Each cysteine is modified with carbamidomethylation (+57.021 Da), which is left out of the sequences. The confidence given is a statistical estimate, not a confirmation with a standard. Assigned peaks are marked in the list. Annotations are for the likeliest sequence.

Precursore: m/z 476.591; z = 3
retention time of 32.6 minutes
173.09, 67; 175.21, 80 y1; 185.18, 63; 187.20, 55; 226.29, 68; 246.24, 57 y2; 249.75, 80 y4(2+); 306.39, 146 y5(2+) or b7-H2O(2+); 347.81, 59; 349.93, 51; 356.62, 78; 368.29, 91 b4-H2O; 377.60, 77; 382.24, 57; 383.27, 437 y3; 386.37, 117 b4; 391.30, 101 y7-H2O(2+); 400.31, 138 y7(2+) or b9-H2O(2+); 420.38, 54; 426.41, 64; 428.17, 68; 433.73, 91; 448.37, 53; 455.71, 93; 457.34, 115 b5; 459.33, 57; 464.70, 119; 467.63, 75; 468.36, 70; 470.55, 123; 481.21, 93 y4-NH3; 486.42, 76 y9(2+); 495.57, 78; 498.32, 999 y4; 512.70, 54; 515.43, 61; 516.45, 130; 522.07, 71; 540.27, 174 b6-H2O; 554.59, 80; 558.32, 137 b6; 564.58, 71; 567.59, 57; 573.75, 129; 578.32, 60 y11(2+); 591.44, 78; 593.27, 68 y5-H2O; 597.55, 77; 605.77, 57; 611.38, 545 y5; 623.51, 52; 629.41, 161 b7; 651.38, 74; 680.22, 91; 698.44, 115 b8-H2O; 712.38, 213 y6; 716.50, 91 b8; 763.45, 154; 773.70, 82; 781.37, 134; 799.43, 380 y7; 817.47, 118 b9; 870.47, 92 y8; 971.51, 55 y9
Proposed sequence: GSKLATASTIDHAR
Confidence: high
Chemical formula: C59H102N20O21; Share of listed intensity explained: 61%; Bond coverage: 11 of 13; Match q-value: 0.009; Protein: Myelin basic protein (MBP, A0ABM5GB13); Organism: Pogona vitticeps; Precursor neutral mass: 1426.751 Da; Peptide ends: one end was not made by the enzyme; Residues the ladder does not order: G1-K3

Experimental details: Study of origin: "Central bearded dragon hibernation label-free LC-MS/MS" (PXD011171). organism=Pogona vitticeps. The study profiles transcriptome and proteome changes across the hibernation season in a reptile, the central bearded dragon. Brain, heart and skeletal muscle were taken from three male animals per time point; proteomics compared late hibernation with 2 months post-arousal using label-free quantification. Proteolytic enzyme: trypsin. Spectrometer: Orbitrap Fusion Lumos. Low-resolution MS/MS; allow 0.5 m/z on fragment masses.